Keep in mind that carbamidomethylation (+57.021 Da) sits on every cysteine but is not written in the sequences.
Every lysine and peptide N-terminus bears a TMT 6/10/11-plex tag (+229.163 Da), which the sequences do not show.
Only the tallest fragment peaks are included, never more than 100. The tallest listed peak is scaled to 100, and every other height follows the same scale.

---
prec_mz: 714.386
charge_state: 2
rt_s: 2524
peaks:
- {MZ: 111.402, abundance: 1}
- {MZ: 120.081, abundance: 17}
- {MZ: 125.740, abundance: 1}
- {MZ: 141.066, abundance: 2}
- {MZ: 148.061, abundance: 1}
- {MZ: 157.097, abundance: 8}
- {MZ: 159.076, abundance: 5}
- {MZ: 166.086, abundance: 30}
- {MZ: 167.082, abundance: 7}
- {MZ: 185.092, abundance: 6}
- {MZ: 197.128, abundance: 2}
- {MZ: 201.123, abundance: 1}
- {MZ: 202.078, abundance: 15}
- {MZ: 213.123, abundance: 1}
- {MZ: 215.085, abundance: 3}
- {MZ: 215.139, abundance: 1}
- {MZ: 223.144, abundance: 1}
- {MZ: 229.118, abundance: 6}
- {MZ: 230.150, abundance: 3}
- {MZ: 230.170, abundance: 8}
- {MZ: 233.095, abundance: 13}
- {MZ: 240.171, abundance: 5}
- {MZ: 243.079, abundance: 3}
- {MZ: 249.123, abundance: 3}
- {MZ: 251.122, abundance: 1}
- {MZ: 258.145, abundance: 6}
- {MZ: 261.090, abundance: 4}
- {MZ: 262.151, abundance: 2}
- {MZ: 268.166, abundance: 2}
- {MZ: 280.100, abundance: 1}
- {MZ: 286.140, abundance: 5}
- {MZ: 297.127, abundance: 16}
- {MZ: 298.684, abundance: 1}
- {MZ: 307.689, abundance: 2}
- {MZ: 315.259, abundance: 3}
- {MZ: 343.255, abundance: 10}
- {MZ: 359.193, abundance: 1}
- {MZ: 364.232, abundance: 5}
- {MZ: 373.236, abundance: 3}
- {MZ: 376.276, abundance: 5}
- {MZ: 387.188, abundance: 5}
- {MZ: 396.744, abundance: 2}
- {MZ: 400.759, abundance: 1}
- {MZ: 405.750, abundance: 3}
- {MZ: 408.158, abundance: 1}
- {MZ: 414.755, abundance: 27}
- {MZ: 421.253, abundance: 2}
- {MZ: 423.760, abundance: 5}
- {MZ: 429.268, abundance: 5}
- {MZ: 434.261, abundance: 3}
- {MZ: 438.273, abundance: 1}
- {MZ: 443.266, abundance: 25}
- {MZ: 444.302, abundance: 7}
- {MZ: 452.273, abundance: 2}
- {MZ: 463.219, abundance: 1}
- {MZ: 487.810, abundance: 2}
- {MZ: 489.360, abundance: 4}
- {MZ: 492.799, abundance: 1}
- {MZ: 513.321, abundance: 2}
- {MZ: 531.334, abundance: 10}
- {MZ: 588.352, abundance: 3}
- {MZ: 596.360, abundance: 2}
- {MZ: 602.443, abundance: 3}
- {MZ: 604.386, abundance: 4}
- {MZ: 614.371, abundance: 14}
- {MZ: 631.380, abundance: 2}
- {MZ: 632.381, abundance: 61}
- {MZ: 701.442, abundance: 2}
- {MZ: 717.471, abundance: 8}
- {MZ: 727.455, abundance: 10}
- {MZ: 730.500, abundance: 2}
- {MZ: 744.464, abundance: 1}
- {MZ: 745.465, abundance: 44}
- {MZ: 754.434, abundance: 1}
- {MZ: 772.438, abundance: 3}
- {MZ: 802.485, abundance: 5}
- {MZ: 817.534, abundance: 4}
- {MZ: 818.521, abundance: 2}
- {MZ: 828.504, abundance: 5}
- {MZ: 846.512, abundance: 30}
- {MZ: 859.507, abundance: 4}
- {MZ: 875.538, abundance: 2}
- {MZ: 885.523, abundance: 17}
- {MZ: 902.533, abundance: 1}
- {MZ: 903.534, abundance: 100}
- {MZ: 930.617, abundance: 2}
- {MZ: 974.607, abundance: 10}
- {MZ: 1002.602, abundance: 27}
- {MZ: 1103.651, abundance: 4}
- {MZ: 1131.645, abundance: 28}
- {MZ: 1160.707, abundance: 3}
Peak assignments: 166.086 (y1); 297.127 (y2); 343.255 (b1); 444.302 (b2); 531.334 (b3); 632.381 (b4); 745.465 (b5); 846.512 (b6); 903.534 (b7); 1002.602 (b8); 1131.645 (b9); 408.158 (y3-H2O); 513.321 (b3-H2O); 614.371 (b4-H2O); 727.455 (b5-H2O); 828.504 (b6-H2O); 885.523 (b7-H2O); 315.259 (a1); 604.386 (a4); 717.471 (a5); 818.521 (a6); 875.538 (a7); 974.607 (a8); 1103.651 (a9); 141.066 (internal-TG-H2O); 157.097 (internal-GV); 159.076 (internal-TG); 197.128 (internal-TI-H2O); 201.123 (internal-VE-CO); 215.139 (internal-TI); 229.118 (internal-VE); 233.095 (internal-EM-CO); 243.079 (internal-EM-H2O); 258.145 (internal-TGV); 261.090 (internal-EM); 286.140 (internal-GVE); 387.188 (internal-TGVE); 120.081 (F immonium); 230.170 (tag ion)
Rank 1: LTSTITGVEMF (99%)
Chemical formula: C61[13C]4H107N12[15N]O20S; Cleavages seen: 10 of 10; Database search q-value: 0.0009; Precursor neutral mass: 1426.757 Da; Peptide ends: one end was not made by the enzyme

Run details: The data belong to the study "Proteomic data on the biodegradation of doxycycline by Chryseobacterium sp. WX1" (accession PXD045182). The biological material was derived from Chryseobacterium sp. P567. Conditions of this sample: strain: WX1; material: cells; time: 24 h; medium: doxycycline degradation medium. Digestion: trypsin. The instrument in this experiment was Orbitrap Exploris 480; ions were fragmented by HCD.